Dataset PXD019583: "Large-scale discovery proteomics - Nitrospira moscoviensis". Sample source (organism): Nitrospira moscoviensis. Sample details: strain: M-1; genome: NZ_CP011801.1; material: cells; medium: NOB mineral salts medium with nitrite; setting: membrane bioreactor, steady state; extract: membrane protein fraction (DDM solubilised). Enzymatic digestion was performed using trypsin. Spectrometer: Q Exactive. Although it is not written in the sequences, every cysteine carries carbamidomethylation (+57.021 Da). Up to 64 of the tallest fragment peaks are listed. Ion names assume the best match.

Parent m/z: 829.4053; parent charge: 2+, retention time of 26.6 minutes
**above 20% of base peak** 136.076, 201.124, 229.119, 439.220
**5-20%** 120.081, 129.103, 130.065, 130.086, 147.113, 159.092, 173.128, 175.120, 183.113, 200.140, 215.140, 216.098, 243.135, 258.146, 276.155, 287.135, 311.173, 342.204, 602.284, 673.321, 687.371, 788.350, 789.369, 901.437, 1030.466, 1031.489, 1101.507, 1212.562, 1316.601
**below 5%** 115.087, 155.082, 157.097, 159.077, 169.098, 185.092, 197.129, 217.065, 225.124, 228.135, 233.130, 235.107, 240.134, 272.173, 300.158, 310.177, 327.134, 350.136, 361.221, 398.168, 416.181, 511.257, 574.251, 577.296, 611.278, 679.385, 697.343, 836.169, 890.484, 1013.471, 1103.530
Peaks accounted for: 129.10 [y_1-H2O], 130.09 [y_1-NH3], 136.08 [immonium Y], 147.11 [y_1], 201.12 [a_2], 215.14 [EL-CO internal], 216.10 [SQ internal], 225.12 [EL-H2O internal], 229.12 [b_2], 235.11 [AY internal], 243.14 [EL internal], 258.15 [y_2-H2O], 276.16 [y_2], 287.14 [SQA internal], 300.16 [LDA internal], 327.13 [YY internal], 342.20 [b_3], 350.14 [DAY internal], 416.18 [SQAE internal], 439.22 [y_3], 602.28 [y_4], 673.32 [y_5], 788.35 [y_6], 901.44 [y_7], 1030.47 [y_8], 1101.51 [y_9], 1212.56 [y_10-NH3], 1316.60 [y_11]
Peptide: VELSQAELDAYYEK
Estimated confidence: 0.99
PTMs: none
Chemical formula: C74H112N16O27
Monoisotopic mass: 1656.7883 Da
Mass error: +4.7 ppm
Intensity explained: 70%
Bond coverage: 11 of 13
Protein's organism: Nitrospira moscoviensis
Neutral mass: 1656.796 Da